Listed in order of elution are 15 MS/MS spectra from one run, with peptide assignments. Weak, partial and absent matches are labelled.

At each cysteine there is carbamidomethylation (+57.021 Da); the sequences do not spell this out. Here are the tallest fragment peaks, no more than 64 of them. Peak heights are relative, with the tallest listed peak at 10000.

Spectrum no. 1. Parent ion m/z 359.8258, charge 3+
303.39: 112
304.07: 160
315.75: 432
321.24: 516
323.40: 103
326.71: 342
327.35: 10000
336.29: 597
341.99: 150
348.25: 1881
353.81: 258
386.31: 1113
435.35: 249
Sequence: AHGS[+79.9663]FSHVR (tentative); else AHGSFS[+79.9663]HVR (doubtful)
Positional isomers that this scan does not fully resolve.
Peak labels under the best match: {"327.35": "parent-H3PO4^3+", "336.29": "y8^3+", "353.81": "b7-H3PO4^2+", "386.31": "y7-H3PO4^2+", "435.35": "y7^2+"}

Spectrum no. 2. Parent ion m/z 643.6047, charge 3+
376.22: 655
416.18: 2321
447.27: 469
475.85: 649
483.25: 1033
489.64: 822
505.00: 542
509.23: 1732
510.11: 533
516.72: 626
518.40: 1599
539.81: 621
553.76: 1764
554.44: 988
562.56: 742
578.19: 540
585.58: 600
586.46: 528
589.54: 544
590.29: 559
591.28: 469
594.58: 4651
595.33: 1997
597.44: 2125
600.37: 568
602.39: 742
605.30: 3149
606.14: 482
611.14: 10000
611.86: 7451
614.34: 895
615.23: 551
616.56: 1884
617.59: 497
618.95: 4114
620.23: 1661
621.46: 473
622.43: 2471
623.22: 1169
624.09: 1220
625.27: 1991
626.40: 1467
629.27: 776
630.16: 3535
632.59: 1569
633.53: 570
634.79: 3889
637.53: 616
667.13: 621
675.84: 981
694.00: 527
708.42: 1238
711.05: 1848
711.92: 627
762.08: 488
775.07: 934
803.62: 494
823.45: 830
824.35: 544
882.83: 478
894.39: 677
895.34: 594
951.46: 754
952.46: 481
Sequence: M[+15.9949]AHSAS[+79.9663]AAAAASSNSAQSGR (tentative); else M[+15.9949]AHS[+79.9663]ASAAAAASSNSAQSGR (doubtful); else M[+15.9949]AHSASAAAAASS[+79.9663]NSAQSGR (doubtful); else M[+15.9949]AHSASAAAAAS[+79.9663]SNSAQSGR (doubtful)
Positional isomers that this scan does not fully resolve.
Peak labels under the best match: {"518.40": "y5 or y11^2+", "594.58": "y19^3+", "605.30": "y6", "606.14": "y6 13C", "611.14": "parent-H3PO4^3+", "625.27": "y14^2+", "708.42": "y15^2+", "823.45": "b8", "824.35": "b8 13C", "894.39": "b9"}

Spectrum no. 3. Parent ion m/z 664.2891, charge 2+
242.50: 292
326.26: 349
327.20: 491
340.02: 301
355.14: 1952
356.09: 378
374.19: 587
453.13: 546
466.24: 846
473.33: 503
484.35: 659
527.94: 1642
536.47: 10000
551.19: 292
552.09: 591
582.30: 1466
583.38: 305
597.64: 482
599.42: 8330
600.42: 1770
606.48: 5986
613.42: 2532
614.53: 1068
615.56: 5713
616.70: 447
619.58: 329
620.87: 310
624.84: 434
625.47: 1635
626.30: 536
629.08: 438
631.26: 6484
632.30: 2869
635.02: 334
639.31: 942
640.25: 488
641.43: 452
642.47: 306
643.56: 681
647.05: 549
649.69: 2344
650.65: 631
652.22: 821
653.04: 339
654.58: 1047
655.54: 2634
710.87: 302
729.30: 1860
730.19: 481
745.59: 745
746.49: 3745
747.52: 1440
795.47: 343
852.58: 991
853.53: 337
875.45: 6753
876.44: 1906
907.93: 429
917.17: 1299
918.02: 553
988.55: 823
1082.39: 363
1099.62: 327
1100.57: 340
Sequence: AS[+79.9663]TIEM[+15.9949]PQQAR (leaning); else AST[+79.9663]IEM[+15.9949]PQQAR (doubtful)
Positional isomers that this scan does not fully resolve.
Peak labels under the best match: {"340.02": "b3", "355.14": "b4-H3PO4", "356.09": "b4-H3PO4 13C", "374.19": "y3", "453.13": "b4", "536.47": "y9-H2O^2+", "582.30": "b5", "583.38": "b5 13C", "599.42": "y5", "600.42": "y5 13C", "615.56": "parent-H3PO4^2+", "631.26": "b6-H3PO4", "632.30": "b6-H3PO4 13C", "655.54": "parent-H2O^2+", "729.30": "b6", "730.19": "b6 13C", "746.49": "y6", "747.52": "y6 13C", "875.45": "y7", "876.44": "y7 13C", "988.55": "y8", "1082.39": "b9"}

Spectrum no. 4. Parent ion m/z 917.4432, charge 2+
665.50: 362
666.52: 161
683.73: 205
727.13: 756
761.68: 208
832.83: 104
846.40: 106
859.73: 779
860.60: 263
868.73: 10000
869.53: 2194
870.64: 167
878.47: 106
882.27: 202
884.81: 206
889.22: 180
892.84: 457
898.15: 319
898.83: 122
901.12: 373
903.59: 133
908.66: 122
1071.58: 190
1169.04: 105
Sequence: TLS[+79.9663]SPTGTETNPPKAPR (tentative); else TLSS[+79.9663]PTGTETNPPKAPR (doubtful); else T[+79.9663]LSSPTGTETNPPKAPR (doubtful)
Positional isomers that this scan does not fully resolve.
Peak labels under the best match: {"665.50": "y6", "666.52": "y6 13C", "868.73": "parent-H3PO4^2+", "1071.58": "b11-H3PO4"}

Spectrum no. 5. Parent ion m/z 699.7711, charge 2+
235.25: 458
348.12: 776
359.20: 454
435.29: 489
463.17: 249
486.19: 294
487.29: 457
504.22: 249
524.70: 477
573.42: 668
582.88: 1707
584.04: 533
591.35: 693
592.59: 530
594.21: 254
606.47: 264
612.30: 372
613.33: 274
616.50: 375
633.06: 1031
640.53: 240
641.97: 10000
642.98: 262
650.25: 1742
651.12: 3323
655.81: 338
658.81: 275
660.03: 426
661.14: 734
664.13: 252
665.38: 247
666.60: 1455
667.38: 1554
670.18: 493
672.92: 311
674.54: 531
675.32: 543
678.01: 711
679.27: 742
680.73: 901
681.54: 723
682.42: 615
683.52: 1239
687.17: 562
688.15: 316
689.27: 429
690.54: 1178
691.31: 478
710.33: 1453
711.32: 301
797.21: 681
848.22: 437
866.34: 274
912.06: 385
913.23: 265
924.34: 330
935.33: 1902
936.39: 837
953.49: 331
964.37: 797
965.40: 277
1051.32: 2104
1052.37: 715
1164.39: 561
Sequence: SFISS[+79.9663]SPSS[+79.9663]PSR (leaning); else SFISSS[+79.9663]PSS[+79.9663]PSR (doubtful); else SFISS[+79.9663]SPS[+79.9663]SPSR (doubtful)
Positional isomers that this scan does not fully resolve.
Peak labels under the best match: {"235.25": "b2", "348.12": "b3", "359.20": "y3", "435.29": "b4", "504.22": "b5-H3PO4", "582.88": "y10^2+", "591.35": "b6-H3PO4", "612.30": "y6-H3PO4", "651.12": "parent-H3PO4^2+", "689.27": "b6", "690.54": "parent-H2O^2+", "710.33": "y6", "711.32": "y6 13C", "797.21": "y7", "866.34": "y8-H3PO4", "953.49": "y9-H3PO4", "964.37": "y8", "965.40": "y8 13C", "1051.32": "y9", "1052.37": "y9 13C", "1164.39": "y10"}

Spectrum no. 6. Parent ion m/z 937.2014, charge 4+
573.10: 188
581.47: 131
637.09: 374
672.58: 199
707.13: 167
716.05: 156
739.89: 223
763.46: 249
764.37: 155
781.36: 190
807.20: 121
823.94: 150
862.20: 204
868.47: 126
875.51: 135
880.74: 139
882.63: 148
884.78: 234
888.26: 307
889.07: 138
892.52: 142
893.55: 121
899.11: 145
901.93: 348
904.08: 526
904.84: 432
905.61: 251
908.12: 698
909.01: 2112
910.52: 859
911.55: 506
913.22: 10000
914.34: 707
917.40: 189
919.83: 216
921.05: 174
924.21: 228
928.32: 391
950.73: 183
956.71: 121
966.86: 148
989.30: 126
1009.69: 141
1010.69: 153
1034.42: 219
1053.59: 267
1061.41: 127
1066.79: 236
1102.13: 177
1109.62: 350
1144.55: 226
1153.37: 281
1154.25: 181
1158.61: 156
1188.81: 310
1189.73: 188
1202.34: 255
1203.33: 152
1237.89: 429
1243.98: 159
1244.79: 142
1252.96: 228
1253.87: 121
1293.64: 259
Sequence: RTPLPSEEPHQASLSSTLQRPSSLS[+79.9663]SQQSWSTR (doubtful); else RTPLPSEEPHQASLSSTLQRPSSLSS[+79.9663]QQSWSTR (doubtful); else RTPLPSEEPHQASLSSTLQRPSS[+79.9663]LSSQQSWSTR (doubtful); else RTPLPSEEPHQASLSS[+79.9663]TLQRPSSLSSQQSWSTR (doubtful)
Positional isomers that this scan does not fully resolve.
Peak labels under the best match: {"910.52": "b8", "911.55": "b8 13C", "1109.62": "y20-H3PO4^2+", "1144.55": "b10", "1153.37": "y21-H3PO4^2+", "1188.81": "y22-H3PO4^2+", "1202.34": "y21^2+", "1237.89": "y22^2+"}

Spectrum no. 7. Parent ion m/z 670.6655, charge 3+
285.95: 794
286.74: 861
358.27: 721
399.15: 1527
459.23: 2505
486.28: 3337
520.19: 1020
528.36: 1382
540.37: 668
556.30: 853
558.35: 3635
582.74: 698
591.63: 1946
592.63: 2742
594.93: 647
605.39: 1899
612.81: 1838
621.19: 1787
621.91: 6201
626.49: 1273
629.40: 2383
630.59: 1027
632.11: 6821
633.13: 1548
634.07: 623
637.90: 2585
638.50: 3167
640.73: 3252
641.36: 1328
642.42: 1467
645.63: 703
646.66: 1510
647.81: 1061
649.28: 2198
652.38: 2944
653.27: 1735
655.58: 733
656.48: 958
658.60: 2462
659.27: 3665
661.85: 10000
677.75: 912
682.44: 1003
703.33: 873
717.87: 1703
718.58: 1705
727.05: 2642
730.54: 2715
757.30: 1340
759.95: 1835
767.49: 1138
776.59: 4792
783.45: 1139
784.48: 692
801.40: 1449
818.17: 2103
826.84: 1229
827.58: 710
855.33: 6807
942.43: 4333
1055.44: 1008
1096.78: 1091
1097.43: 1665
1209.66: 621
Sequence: VS[+79.9663]ESEGKLEGLATAVTPNK (tentative); else VSES[+79.9663]EGKLEGLATAVTPNK (tentative)
Positional isomers that this scan does not fully resolve.
Peak labels under the best match: {"358.27": "y3", "399.15": "b7^2+", "459.23": "y4", "486.28": "y10^2+", "520.19": "b9^2+", "556.30": "b11-H3PO4^2+", "558.35": "y5", "605.39": "b11^2+", "629.40": "y6", "630.59": "y6 13C", "638.50": "parent-H3PO4^3+", "640.73": "b12^2+", "642.42": "b13-H3PO4^2+", "682.44": "b13-H2O^2+", "717.87": "b14-H2O^2+", "727.05": "b14^2+", "730.54": "y7", "767.49": "b15-H2O^2+", "776.59": "b15^2+", "783.45": "y8-H2O", "801.40": "y8", "826.84": "b16^2+ or b17-H3PO4^2+", "1209.66": "b11"}

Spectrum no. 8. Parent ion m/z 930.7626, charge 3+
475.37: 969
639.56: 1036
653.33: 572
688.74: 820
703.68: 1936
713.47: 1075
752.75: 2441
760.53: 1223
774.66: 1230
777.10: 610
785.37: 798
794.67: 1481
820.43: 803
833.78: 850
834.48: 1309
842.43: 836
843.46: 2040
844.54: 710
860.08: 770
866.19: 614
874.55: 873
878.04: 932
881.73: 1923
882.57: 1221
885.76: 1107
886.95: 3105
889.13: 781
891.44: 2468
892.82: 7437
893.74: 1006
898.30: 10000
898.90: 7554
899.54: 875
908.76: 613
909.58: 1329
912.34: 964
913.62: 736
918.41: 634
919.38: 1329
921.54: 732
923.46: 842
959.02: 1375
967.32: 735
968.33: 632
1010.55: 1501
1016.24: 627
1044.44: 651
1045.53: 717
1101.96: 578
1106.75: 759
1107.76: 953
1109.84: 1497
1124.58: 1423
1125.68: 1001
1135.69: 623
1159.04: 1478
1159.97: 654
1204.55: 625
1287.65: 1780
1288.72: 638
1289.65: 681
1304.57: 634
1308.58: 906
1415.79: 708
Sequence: NGLHRPVS[+79.9663]TDFAQYNSYGDISGGVR (tentative); else NGLHRPVST[+79.9663]DFAQYNSYGDISGGVR (doubtful)
Positional isomers that this scan does not fully resolve.
Peak labels under the best match: {"475.37": "y5", "639.56": "b12-H3PO4^2+", "688.74": "b12^2+", "703.68": "b13-H3PO4^2+", "752.75": "b13^2+", "760.53": "y8", "774.66": "b7", "843.46": "b8-H3PO4", "844.54": "b8-H3PO4 13C", "885.76": "b16-H3PO4^2+", "886.95": "y24-H2O^3+", "892.82": "y24^3+", "898.30": "parent-H3PO4^3+", "913.62": "a8", "923.46": "y9", "967.32": "b17-H3PO4^2+", "1010.55": "y10", "1016.24": "b17^2+", "1044.44": "b18^2+", "1101.96": "b19^2+", "1109.84": "b20-H3PO4^2+", "1124.58": "y11", "1125.68": "y11 13C", "1287.65": "y12", "1288.72": "y12 13C", "1289.65": "y24-H3PO4^2+", "1304.57": "b11", "1308.58": "b24^2+", "1415.79": "y13"}

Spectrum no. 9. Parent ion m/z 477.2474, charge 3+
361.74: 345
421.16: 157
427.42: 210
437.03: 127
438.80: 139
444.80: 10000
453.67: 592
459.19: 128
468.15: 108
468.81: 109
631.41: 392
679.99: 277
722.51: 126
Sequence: APKIS[+79.9663]MPDLHLK (fairly confident)
Peak labels: {"361.74": "y6^2+", "427.42": "y7^2+", "444.80": "parent-H3PO4^3+", "453.67": "y11^3+", "679.99": "y11^2+", "722.51": "y6"}

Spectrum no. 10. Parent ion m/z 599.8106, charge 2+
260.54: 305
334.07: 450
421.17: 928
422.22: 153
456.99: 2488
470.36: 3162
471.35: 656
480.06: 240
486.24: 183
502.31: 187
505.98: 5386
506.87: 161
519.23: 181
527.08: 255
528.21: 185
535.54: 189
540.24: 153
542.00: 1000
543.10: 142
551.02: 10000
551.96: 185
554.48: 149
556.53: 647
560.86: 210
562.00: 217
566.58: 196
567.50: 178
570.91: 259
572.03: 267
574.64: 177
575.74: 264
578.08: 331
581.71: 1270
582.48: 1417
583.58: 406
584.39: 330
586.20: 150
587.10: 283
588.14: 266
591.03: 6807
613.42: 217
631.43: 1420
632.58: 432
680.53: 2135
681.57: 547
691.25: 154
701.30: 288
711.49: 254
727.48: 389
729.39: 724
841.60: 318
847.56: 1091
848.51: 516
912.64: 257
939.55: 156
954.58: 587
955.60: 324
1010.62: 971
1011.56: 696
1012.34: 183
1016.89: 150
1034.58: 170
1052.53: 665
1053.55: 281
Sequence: STYS[+79.9663]PLPLLK (confident)
Peak labels: {"421.17": "b4-H3PO4", "422.22": "b4-H3PO4 13C", "456.99": "y8-H3PO4^2+", "470.36": "y4", "471.35": "y4 13C", "505.98": "y8^2+", "551.02": "parent-H3PO4^2+", "556.53": "y9^2+", "591.03": "parent-H2O^2+", "631.43": "b6-H3PO4", "632.58": "b6-H3PO4 13C", "680.53": "y6", "681.57": "y6 13C", "711.49": "b6-H2O", "729.39": "b6", "841.60": "b8-H3PO4", "847.56": "y7", "848.51": "y7 13C", "912.64": "y8-H3PO4", "954.58": "b9-H3PO4", "955.60": "b9-H3PO4 13C", "1010.62": "y8", "1011.56": "y8 13C", "1052.53": "b9", "1053.55": "b9 13C"}

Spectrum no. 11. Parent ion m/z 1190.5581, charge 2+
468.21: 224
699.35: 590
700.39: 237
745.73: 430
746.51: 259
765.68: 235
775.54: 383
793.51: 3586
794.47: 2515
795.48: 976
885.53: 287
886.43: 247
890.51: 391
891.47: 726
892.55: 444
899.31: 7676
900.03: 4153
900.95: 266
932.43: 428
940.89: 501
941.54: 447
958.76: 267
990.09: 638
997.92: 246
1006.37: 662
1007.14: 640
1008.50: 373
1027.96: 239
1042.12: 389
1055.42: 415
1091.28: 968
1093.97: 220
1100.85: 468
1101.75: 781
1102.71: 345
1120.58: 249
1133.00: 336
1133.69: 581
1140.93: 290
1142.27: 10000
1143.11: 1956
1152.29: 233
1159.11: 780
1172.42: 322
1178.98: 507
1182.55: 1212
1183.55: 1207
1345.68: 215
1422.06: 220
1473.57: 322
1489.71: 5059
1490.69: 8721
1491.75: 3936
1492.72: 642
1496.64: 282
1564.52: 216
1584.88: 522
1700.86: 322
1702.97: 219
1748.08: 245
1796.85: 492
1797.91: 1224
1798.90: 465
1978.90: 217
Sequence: S[+79.9663]LAMTPPLPPLPEASVYDMDR (tentative); else SLAMT[+79.9663]PPLPPLPEASVYDMDR (tentative)
Positional isomers that this scan does not fully resolve.
Peak labels under the best match: {"699.35": "y5", "700.39": "y5 13C", "793.51": "b8-H3PO4", "885.53": "y7", "890.51": "b9-H3PO4", "891.47": "b8", "892.55": "b8 13C", "899.31": "y16^2+", "1100.85": "b11-H3PO4", "1182.55": "y10", "1489.71": "y13", "1584.88": "y14-H2O", "1796.85": "y16"}

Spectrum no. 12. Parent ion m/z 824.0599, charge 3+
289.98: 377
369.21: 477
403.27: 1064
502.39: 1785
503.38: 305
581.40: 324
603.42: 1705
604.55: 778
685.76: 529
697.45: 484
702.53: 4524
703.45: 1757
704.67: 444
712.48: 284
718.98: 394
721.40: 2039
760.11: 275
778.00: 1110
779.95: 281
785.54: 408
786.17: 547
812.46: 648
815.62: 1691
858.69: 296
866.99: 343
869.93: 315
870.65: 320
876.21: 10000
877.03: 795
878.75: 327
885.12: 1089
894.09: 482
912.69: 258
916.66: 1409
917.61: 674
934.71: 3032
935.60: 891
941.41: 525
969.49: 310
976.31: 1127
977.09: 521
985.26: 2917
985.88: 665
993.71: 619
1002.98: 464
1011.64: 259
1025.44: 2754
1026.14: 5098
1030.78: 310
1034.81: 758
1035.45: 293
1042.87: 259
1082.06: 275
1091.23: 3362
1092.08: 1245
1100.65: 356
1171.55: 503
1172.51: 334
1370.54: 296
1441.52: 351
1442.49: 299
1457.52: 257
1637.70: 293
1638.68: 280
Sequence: LSSVT[+79.9663]EDEDQDAALTIVTVLDR (tentative); else LS[+79.9663]SVTEDEDQDAALTIVTVLDR (doubtful); else LSS[+79.9663]VTEDEDQDAALTIVTVLDR (doubtful)
Positional isomers that this scan does not fully resolve.
Peak labels under the best match: {"369.21": "b4-H2O", "403.27": "y3", "502.39": "y4", "503.38": "y4 13C", "603.42": "y5", "604.55": "y5 13C", "685.76": "b12^2+", "697.45": "b6", "702.53": "y6", "703.45": "y6 13C", "712.48": "b13-H2O^2+", "721.40": "b13^2+", "778.00": "b14^2+", "812.46": "b7", "815.62": "y7", "876.21": "b16-H2O^2+", "885.12": "b16^2+", "916.66": "y8", "917.61": "y8 13C", "934.71": "b17^2+", "941.41": "b8", "976.31": "b18-H2O^2+", "985.26": "b18^2+", "993.71": "y18-H3PO4^2+", "1011.64": "y9-H2O", "1025.44": "b19-H2O^2+", "1034.81": "b19^2+", "1082.06": "b20-H2O^2+", "1091.23": "b20^2+", "1100.65": "y10", "1370.54": "b12", "1441.52": "b13", "1442.49": "b13 13C"}

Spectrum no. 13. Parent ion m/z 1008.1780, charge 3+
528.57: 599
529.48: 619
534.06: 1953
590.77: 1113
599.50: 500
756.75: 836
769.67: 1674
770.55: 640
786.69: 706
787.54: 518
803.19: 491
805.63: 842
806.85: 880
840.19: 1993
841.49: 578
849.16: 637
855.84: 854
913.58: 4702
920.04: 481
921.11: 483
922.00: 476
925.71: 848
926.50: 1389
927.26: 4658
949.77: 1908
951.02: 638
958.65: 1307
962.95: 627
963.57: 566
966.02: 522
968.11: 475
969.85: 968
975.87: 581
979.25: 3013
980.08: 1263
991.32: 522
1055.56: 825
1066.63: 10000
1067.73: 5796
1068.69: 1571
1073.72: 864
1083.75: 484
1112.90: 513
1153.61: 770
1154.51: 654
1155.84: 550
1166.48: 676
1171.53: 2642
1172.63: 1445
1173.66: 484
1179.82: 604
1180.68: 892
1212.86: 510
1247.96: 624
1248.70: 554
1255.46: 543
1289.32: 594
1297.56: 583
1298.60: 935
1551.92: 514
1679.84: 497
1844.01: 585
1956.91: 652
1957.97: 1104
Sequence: GSALSGASS[+79.9663]PLYPLEVSFLPEAGLAVQGPK (tentative); else GSALSGAS[+79.9663]SPLYPLEVSFLPEAGLAVQGPK (doubtful); else GSALS[+79.9663]GASSPLYPLEVSFLPEAGLAVQGPK (doubtful); else GS[+79.9663]ALSGASSPLYPLEVSFLPEAGLAVQGPK (doubtful)
Positional isomers that this scan does not fully resolve.
Peak labels under the best match: {"534.06": "y11^2+", "590.77": "y12^2+", "599.50": "y6", "756.75": "b16-H3PO4^2+ or y15^2+", "769.67": "y8", "770.55": "y8 13C", "805.63": "b16^2+", "849.16": "b17^2+", "913.58": "b18-H2O^2+", "926.50": "y18^2+", "969.85": "b19-H2O^2+ or y10", "979.25": "b19^2+", "1055.56": "y20-H2O^2+", "1066.63": "y11", "1067.73": "y11 13C", "1073.72": "b12-H3PO4", "1153.61": "b12-H2O", "1154.51": "b12-H2O 13C", "1171.53": "b12", "1172.63": "b12 13C", "1179.82": "y12", "1212.86": "b24^2+", "1255.46": "y25-H3PO4^2+", "1298.60": "y26-H3PO4^2+", "1844.01": "b18", "1956.91": "b19"}

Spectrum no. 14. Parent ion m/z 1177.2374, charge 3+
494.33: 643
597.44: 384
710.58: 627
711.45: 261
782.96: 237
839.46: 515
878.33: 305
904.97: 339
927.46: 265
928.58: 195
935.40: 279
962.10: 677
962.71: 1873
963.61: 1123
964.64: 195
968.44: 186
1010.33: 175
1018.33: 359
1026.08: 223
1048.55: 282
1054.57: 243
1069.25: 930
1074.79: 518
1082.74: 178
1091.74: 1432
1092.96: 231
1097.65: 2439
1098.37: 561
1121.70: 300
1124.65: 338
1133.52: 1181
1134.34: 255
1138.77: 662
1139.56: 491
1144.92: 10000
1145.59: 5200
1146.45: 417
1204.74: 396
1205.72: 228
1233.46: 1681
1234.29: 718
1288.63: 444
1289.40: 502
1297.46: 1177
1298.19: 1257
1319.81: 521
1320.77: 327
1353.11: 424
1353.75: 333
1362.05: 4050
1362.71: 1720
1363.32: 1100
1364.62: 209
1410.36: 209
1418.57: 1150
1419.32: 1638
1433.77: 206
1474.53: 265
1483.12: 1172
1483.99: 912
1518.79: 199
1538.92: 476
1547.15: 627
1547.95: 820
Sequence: AAS[+79.9663]QQEIEQSIETLNMLMLDLEPASAAAPLHK (fairly confident)
Peak labels: {"494.33": "y4", "839.46": "b8-H3PO4", "927.46": "b16^2+", "962.71": "y10", "963.61": "y10 13C", "1018.33": "y19^2+", "1048.55": "b9-NH3", "1054.57": "b10-H3PO4", "1091.74": "y11", "1133.52": "y21^2+", "1144.92": "parent-H3PO4^3+", "1204.74": "y12", "1205.72": "y12 13C", "1233.46": "y23^2+", "1297.46": "y24^2+", "1362.05": "y25^2+", "1363.32": "b25-H3PO4^2+", "1418.57": "y26^2+", "1483.12": "y27^2+ or b27^2+", "1547.15": "y28^2+"}

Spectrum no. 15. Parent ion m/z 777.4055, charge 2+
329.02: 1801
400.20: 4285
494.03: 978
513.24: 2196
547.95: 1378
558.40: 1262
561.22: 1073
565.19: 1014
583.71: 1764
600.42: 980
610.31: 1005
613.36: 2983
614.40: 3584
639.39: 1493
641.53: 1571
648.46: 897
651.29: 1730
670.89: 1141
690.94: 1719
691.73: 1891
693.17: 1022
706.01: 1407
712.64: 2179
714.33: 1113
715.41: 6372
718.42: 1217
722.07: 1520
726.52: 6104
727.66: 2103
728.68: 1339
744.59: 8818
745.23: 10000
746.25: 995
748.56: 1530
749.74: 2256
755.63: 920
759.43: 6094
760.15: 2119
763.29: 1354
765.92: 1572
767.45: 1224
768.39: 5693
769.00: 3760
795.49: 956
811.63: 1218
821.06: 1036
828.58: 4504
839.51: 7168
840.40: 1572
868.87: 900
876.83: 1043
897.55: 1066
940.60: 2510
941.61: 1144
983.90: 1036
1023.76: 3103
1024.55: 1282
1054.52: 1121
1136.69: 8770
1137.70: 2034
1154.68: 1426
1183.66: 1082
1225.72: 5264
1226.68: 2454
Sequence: TQVQRLLTS[+79.9663]NSVK (tentative); else TQVQRLLTSNS[+79.9663]VK (doubtful)
Positional isomers that this scan does not fully resolve.
Peak labels under the best match: {"613.36": "b5", "614.40": "y5", "715.41": "y6", "726.52": "b6", "727.66": "b6 13C", "768.39": "parent-H2O^2+", "828.58": "y7", "839.51": "b7", "840.40": "b7 13C", "940.60": "b8", "1225.72": "y10"}

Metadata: The sample was prepared from Mus musculus. Sample conditions: material: heart; extract: phosphopeptide enrichment (Fe-IMAC); method: LTQ Orbitrap Velos, CID ion trap MS/MS. Peptides were produced with trypsin as the protease. Fragmentation used: CID. Fragments were measured at unit resolution, so match them within 0.5 m/z.